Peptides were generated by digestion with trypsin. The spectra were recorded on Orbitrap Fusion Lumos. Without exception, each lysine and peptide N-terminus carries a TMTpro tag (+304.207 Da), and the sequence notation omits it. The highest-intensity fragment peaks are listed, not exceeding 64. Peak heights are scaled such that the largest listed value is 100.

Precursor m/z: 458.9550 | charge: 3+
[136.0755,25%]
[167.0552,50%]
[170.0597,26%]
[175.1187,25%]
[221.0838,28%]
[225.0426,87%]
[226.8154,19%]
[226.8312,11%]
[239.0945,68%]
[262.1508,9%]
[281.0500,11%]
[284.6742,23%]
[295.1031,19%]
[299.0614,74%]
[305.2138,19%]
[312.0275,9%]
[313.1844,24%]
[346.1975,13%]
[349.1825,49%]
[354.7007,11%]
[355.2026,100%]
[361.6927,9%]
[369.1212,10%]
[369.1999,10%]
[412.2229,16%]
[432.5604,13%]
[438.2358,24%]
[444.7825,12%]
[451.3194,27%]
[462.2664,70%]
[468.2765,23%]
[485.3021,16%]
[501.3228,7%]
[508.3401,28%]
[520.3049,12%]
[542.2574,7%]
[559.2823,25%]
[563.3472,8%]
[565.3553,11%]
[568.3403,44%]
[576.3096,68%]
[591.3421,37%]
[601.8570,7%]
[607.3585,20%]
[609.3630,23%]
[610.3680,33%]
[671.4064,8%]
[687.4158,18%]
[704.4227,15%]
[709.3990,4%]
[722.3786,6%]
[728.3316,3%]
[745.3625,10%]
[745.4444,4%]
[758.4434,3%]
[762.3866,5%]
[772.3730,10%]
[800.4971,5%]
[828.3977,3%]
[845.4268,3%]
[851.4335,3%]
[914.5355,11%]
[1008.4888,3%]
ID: RNLSLLQAR
Confidence: 0.90
Modifications: only the fixed ones; Elemental formula: C53[13C]7H108N18[15N]2O16; Calculated monoisotopic mass: 1373.8428 Da; Neutral mass: 1373.843 Da
Assigned peaks: {"175.12": "y1 +R", "687.42": "y6", "800.50": "y7 +L", "914.54": "y8 +N", "444.78": "b5^2", "501.32": "b6^2 +L", "565.36": "b7^2 +Q", "671.41": "b3-NH3", "758.44": "b4-NH3", "305.21": "whole tag"}